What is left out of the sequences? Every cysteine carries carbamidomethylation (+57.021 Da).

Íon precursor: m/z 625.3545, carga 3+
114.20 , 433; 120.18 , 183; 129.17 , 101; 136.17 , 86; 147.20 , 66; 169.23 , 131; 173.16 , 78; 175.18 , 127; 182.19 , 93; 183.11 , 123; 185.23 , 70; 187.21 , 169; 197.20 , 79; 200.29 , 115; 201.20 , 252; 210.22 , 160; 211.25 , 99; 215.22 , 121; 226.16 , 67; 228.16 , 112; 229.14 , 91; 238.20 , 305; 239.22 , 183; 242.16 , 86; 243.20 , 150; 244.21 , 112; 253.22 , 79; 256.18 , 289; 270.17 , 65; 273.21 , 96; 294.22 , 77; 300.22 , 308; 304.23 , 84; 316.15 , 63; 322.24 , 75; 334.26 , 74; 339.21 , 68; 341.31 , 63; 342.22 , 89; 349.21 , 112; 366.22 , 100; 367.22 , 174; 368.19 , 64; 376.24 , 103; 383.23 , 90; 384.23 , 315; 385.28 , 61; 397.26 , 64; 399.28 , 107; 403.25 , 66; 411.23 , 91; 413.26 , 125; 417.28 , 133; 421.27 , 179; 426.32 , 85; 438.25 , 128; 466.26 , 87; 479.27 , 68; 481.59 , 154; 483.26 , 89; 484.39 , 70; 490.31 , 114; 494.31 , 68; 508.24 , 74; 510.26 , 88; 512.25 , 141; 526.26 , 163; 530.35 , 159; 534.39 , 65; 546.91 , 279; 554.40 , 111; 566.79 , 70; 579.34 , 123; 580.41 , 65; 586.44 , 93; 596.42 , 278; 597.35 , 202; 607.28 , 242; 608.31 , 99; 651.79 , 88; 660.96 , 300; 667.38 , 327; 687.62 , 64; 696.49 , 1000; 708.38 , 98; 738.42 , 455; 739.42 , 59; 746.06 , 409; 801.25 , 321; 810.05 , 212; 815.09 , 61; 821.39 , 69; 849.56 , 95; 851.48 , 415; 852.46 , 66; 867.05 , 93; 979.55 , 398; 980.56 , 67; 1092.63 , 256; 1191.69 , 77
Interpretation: [Acetyl]-VNQVAEVLQLAHLLER
Reliability: 0.50
Other candidates: anything else 0.50
Precursor neutral mass: 1873.042 Da
Fragment matches:
ion	m/z
y12^2+	696.49
y6	738.42
a1	114.20
y7	851.48
y13^2+	746.06
y8	979.55
y5	667.38
b3	384.23
b2-18	238.20
y11^2+	660.96
b2	256.18
y9^2+	546.91
y10^2+	596.42
y9	1092.63
y14^2+	810.05
a5	526.26
y4	530.35
b9^2+ or y4-18	512.25
y3	417.28
y1	175.18
y8^2+	490.31
a2	228.16
b5	554.40
b3-18	366.22
y15^2+	867.05
b4	483.26
b4-17	466.26
y7^2+	426.32
y2	304.23
y10	1191.69
y5^2+	334.26
y8 isotope	980.56
y7 isotope	852.46
b3 isotope	385.28
y6 isotope	739.42

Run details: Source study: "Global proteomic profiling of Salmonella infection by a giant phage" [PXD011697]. The sample: organism: Salmonella enterica serovar Typhimurium; material: cells; medium: M9CA medium with glucose. Digestion of the proteins employed trypsin. The instrument was Orbitrap Fusion Lumos. The fragment scans are low resolution (about ±0.5 m/z).